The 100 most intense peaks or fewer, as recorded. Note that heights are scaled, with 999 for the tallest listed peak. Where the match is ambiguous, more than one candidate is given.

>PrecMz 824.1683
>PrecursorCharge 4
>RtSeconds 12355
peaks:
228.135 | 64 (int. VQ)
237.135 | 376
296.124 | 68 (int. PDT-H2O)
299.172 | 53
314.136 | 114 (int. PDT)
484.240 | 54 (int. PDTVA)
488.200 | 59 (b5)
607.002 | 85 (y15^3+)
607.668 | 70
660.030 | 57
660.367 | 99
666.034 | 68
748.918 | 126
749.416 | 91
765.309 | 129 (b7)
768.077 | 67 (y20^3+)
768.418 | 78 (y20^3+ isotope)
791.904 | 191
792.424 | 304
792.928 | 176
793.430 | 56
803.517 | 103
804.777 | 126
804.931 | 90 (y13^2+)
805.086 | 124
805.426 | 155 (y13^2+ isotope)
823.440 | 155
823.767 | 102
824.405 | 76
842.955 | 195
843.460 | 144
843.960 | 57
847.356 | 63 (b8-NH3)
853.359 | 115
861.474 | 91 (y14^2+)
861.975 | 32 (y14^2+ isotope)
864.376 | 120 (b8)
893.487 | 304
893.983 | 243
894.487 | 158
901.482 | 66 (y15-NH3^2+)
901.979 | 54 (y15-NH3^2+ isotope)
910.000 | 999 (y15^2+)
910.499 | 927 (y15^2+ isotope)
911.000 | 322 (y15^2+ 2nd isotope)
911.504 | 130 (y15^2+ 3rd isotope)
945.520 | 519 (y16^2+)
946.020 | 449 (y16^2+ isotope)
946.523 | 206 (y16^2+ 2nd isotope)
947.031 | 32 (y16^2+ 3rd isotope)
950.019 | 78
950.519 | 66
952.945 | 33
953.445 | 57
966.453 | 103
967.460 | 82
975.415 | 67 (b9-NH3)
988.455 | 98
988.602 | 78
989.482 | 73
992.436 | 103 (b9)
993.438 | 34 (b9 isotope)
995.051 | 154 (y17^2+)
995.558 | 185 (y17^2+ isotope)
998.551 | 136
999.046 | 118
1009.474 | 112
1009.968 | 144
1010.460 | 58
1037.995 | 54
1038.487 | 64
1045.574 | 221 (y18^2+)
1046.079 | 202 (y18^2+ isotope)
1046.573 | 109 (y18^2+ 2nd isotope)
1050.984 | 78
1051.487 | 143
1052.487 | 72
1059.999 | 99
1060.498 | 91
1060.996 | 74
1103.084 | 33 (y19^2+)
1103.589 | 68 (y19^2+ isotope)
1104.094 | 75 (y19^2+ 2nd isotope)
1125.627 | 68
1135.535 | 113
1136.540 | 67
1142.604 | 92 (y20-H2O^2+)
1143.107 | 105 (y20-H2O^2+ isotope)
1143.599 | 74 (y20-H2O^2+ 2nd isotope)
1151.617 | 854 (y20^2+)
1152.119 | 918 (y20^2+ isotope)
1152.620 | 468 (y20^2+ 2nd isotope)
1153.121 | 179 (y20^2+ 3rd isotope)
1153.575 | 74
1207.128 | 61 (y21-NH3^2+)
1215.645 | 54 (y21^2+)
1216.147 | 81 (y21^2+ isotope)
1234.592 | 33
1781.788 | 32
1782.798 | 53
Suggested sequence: AVDDSYNVQPDTVAPIWNLRGVLSNAWHR
Reliability: 90%
Could also be: none in contention
Mods: none; Chemical formula: C147H221N43O44; Explained intensity: 61%; Backbone bonds with an ion: 11 of 28; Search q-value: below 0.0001; Source protein: Sulfite oxidase, mitochondrial (Suox, Q8R086); Protein's organism: Mus musculus; Measured neutral mass: 3292.644 Da

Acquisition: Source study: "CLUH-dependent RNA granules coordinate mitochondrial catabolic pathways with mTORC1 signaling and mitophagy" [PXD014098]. Sample origin: Mus musculus. Experimental condition: material: primary hepatocytes; genotype: liver-specific Cluh knockout. The proteins underwent trypsin digestion. Recorded with HCD fragmentation (instrument: Q Exactive).